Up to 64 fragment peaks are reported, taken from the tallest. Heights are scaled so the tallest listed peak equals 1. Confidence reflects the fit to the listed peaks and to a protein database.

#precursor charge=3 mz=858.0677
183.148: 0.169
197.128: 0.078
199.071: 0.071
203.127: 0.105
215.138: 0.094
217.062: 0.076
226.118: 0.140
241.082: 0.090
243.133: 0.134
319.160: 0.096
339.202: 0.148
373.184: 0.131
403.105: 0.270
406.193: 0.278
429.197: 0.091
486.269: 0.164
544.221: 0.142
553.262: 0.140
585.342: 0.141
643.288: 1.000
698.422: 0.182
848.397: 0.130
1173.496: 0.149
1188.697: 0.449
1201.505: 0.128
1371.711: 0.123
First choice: M[+15.9949]D[-18.0106]WLVPATC[+57.0215]EPIQSVFFFSGDK - very low, 30%; else MD[-18.0106]W[+15.9949]LVPATC[+57.0215]EPIQSVFFFSGDK - very low, 10%
Same sequence; the site is what is uncertain.
Precursor neutral mass: 2571.181 Da
Fragment matches for the leading candidate:
ion	m/z
VP internal	197.128
a2	217.062
y3	319.160
PIQ internal	339.202
y4	406.193
b4	544.221
y5	553.262
b5	643.288
b10	1201.505
y12	1371.711

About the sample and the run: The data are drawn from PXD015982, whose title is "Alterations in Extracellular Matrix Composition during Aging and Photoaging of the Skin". Organism(s): Homo sapiens. The study examines how intrinsic aging and photoaging change the proteomic composition of the human dermal extracellular matrix. Skin from six donors in two groups (likely young and aged) was sampled at the hip, the inner arm (sun-protected) and the forearm (sun-exposed). Each sample was split into sequential cellular, soluble ECM and insoluble ECM fractions, which were analysed separately. Sample conditions: material: skin, forearm (sun-exposed). The protein sample was treated with trypsin for digestion. MS/MS acquired on LTQ Orbitrap Velos.